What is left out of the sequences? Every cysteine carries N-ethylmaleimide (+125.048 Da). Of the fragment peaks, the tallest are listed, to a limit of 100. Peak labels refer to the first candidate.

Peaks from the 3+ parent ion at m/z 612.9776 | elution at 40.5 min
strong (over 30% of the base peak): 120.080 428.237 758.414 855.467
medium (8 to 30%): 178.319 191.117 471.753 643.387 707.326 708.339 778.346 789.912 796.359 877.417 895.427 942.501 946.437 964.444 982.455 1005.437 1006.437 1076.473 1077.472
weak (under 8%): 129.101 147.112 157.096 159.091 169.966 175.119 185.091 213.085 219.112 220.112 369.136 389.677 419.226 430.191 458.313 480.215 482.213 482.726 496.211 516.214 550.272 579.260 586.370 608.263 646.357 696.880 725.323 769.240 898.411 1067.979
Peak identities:
175.119  y1
458.313  y4
586.370  y6
643.387  y7
758.414  y8
855.467  y9
428.237  y9^2
942.501  y10
471.753  y10^2
496.211  b5
725.323  b7
796.359  b8
895.427  b9
982.455  b10
213.085  b2-H2O
778.346  b8-H2O
389.677  b8-H2O^2
877.417  b9-H2O
964.444  b10-H2O
482.726  b10-H2O^2
157.096  int. SP-CO
185.091  int. SP
Possible sequences:
1) ETAGHTQAVSPDGGAGLLR 99%
Mods: none
Error: -0.9 ppm
Cleavages seen: 10 of 18
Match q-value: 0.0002
Neutral mass: 1835.911 Da
Order taken from the database: E1-H5, T6-Q7, G14-A15, G16-L18

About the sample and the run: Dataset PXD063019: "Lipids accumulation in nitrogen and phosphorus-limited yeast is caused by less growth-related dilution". Organisms in this study: Yarrowia lipolytica and Rhodotorula toruloides. The sample: strain: IFO0880; material: cells; method: label-free data-dependent acquisition, Orbitrap Fusion Lumos. Digest: trypsin. MS/MS fragmentation: HCD.